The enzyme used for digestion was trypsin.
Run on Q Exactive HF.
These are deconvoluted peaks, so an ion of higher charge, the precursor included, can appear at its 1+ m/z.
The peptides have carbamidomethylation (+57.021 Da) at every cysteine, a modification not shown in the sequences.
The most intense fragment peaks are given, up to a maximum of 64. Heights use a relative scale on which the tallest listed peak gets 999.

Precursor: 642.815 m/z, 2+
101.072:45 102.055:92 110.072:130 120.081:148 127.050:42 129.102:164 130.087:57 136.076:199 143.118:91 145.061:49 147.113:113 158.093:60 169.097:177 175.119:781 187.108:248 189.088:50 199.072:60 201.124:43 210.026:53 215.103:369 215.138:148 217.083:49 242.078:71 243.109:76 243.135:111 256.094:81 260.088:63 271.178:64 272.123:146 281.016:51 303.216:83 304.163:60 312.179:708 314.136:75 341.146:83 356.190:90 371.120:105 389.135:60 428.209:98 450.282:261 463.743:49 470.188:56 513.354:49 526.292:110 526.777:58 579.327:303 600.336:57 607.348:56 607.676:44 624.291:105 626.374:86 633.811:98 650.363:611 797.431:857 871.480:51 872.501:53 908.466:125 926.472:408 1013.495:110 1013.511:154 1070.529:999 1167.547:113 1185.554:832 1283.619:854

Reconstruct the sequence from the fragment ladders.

The precursor's neutral mass is 1283.615 Da, given m/z 642.815 and charge 2+.

y ladder (C-terminus first), start = water + proton (19.018):
y1 175.119: +156.101 = R
y2 303.216: +128.097 = K
y3 450.282: +147.066 = F
y4 579.327: +129.045 = E
y5 650.363: +71.036 = A
y6 797.431: +147.068 = F
y7 926.472: +129.041 = E
y8 1013.511: +87.039 = S
y9 1070.529: +57.018 = G
y10 1185.554: +115.025 = D
Delta mass, final y ion to intact peptide (MH+): 99.07 = V

b-ion ladder, read starting at the N-terminus, from a single proton (1.007):
b2 215.103: +214.096 = possibly D + V (order not shown)
b3 272.123: +57.020 = G

It matches VDGSEFAEFKR, which is 1283.615 Da by calculation.

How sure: very high, 99%
Ion assignments: y(1) at 175.119 | y(2) at 303.216 | y(3) at 450.282 | y(4) at 579.327 | y(5) at 650.363 | y(6) at 797.431 | y(7) at 926.472 | y(7)²⁺ at 463.743 | y(8) at 1013.511 | y(9) at 1070.529 | y(10) at 1185.554 | b(2) at 215.103 | b(3) at 272.123 | y(1)-NH3 at 158.093 | y(7)-H2O at 908.466 | y(10)-H2O at 1167.547 | b(4)-H2O at 341.146 | b(5)-H2O at 470.188 | a(2) at 187.108 | precursor-H2O²⁺ at 633.811 | int. GS-H2O at 127.050 | int. GS at 145.061 | int. SE-CO at 189.088 | int. SE-H2O at 199.072 | int. SE at 217.083 | int. DGS-H2O at 242.078 | int. DGS at 260.088 | imm. E at 102.055 | imm. F at 120.081